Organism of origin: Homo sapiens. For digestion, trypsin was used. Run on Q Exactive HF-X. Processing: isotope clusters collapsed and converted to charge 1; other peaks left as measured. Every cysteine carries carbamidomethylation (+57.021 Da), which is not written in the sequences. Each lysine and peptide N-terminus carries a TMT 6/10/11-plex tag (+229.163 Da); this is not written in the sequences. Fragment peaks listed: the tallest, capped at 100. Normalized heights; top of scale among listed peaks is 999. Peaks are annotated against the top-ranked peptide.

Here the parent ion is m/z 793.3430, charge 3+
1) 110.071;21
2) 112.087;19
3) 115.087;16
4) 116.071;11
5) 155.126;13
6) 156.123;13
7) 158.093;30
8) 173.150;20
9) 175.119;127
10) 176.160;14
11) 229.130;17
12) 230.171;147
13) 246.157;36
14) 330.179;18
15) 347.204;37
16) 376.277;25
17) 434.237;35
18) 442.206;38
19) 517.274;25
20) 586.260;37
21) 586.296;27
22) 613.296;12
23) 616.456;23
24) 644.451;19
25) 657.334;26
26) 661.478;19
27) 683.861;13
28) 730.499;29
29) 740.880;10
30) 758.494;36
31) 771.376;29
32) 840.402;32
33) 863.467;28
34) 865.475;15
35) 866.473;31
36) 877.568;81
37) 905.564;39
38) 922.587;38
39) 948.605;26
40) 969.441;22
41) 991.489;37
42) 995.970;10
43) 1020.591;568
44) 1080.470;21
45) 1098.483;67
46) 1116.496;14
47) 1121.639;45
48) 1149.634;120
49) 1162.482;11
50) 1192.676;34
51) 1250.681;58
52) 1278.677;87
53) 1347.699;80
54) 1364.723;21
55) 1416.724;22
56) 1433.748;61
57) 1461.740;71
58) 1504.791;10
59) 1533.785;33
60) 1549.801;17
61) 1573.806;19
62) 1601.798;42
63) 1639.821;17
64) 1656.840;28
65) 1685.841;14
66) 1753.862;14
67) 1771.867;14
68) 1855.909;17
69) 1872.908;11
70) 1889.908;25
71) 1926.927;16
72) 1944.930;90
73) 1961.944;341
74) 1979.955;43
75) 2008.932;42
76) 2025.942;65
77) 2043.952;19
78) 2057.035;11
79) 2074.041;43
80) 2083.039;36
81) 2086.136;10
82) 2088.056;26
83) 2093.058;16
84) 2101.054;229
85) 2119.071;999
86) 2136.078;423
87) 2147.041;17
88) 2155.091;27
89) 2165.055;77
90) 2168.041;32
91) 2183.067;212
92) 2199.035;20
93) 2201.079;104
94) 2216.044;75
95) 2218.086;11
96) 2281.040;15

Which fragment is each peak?
* 175.12 = y1 +R
* 246.16 = y2 +A
* 347.20 = y3 +T
* 434.24 = y4 +S
* 644.45 = b2 +GK
* 758.49 = b3 +N
* 905.56 = b4 +F
* 1020.59 = b5 +D
* 1149.63 = b6 +E
* 1278.68 = b7 +E
* 158.09 = y1-17
* 229.13 = y2-17
* 330.18 = y3-17
* 517.27 = y5-64
* 1347.70 = b8-98
* 1461.74 = b9-98
* 616.46 = a2
* 730.50 = a3
* 877.57 = a4
* 1121.64 = a6
* 1250.68 = a7
* 112.09 = imm R-17
* 230.17 = whole tag

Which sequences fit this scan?
1) GKNFDEES[+79.9663]NAS[+79.9663]M[+15.9949]STAR (98%)